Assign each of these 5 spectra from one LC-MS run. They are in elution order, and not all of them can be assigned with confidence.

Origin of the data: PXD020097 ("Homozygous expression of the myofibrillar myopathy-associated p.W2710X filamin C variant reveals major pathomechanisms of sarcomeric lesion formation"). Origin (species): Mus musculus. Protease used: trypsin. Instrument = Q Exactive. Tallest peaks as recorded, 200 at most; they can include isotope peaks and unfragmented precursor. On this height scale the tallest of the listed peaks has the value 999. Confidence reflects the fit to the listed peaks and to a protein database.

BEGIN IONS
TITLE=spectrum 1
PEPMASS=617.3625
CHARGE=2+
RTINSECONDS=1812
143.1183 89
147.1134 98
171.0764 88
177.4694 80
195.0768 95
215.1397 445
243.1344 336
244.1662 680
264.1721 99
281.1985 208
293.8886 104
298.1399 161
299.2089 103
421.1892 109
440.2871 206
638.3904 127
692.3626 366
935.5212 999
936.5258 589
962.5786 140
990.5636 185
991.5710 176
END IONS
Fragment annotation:
y1 147.1134
y2 244.1662
b3-H2O 281.1985
int. PEA 298.1399
b3 299.2089
y4 440.2871
y6 638.3904
y9 935.5212
y9 isotope 936.5258
b10 990.5636
b10 isotope 991.5710
Sequence: KAVPEAPTPVPK, 90%
Molecular formula: C57H96N14O16; Protein: Titin (Ttn, A2ASS6)

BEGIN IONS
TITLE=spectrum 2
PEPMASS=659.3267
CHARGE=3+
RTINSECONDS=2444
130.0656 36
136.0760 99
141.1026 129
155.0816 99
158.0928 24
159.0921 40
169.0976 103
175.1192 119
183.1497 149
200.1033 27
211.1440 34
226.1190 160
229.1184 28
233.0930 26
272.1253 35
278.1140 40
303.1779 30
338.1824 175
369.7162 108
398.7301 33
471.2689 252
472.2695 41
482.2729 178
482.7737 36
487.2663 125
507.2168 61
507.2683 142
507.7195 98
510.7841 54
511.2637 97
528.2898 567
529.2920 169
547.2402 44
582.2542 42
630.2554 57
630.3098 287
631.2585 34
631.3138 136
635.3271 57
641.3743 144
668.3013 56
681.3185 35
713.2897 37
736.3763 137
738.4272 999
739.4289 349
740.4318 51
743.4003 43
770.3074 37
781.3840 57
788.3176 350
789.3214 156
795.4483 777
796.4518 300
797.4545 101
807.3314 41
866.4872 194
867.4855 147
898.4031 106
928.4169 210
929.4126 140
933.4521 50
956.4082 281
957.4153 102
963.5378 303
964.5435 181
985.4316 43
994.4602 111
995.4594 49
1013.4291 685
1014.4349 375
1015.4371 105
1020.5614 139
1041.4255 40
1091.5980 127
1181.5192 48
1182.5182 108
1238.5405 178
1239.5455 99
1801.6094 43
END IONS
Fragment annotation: none made
Sequence: unknown

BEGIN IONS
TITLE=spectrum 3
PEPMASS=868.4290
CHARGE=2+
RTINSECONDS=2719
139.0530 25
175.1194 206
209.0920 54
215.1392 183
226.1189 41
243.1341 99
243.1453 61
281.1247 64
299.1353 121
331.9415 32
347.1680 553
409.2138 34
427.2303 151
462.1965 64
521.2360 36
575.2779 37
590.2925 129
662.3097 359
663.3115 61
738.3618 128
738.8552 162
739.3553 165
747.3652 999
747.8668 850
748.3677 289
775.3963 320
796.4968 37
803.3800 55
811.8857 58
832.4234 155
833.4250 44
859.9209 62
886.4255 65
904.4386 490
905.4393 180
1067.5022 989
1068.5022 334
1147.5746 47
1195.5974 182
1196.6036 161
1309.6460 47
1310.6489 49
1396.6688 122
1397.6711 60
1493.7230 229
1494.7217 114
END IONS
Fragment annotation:
y1 175.1194
a2 215.1392
b2 243.1341
int. NK 243.1453
int. PSN-H2O 281.1247
int. PSN 299.1353
y3 347.1680
b4-H2O 409.2138
int. PSNK 427.2303
y4 462.1965
y5 575.2779
int. PSNKY 590.2925
y6 662.3097
y6 isotope 663.3115
y13-H2O++ 738.3618
y13-NH3++ 738.8552
y13-NH3++ isotope 739.3553
y13++ 747.3652
y13++ isotope 747.8668
y13++ 2nd isotope 748.3677
y7 775.3963
y14-NH3++ 803.3800
y14++ 811.8857
b7 832.4234
b7 isotope 833.4250
parent-NH3++ 859.9209
y8-H2O 886.4255
y8 904.4386
y8 isotope 905.4393
y9 1067.5022
y9 isotope 1068.5022
y10 1195.5974
y10 isotope 1196.6036
y11 1309.6460
y11 isotope 1310.6489
y12 1396.6688
y12 isotope 1397.6711
y13 1493.7230
y13 isotope 1494.7217
Sequence: LEPSNKYEISIDGDR, 99%
Molecular formula: C74H118N20O28; Protein: Titin (Ttn, A2ASS6)

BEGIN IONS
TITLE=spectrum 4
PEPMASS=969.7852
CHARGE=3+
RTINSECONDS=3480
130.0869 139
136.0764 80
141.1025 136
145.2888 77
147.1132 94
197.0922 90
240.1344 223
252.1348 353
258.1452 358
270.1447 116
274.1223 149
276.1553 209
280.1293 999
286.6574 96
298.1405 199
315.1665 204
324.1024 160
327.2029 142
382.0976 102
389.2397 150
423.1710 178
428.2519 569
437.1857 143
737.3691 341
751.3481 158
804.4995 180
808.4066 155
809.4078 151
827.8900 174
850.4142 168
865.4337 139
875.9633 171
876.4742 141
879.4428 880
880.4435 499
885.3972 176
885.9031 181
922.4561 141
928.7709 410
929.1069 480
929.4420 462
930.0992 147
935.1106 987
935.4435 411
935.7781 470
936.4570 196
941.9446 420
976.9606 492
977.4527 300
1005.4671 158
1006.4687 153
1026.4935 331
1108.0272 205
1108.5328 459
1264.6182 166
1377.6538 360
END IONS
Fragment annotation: none made
Sequence: unknown

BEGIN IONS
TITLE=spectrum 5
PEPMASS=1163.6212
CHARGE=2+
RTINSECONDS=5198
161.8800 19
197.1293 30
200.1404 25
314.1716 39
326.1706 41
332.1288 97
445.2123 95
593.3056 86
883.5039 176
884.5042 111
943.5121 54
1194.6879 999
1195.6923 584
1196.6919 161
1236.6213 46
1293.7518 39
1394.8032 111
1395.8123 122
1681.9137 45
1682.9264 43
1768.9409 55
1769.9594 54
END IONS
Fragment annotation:
int. VP 197.1293
int. AEI 314.1716
b3 332.1288
b4 445.2123
y8 883.5039
y8 isotope 884.5042
y11 1194.6879
y11 isotope 1195.6923
y11 2nd isotope 1196.6919
y12 1293.7518
y13 1394.8032
y13 isotope 1395.8123
y16 1681.9137
y16 isotope 1682.9264
y17 1768.9409
y17 isotope 1769.9594
Sequence: MAEILSGTETVPLTPVAQEALR, 90%
Molecular formula: C101H172N26O34S; Protein: Titin (Ttn, A2ASS6)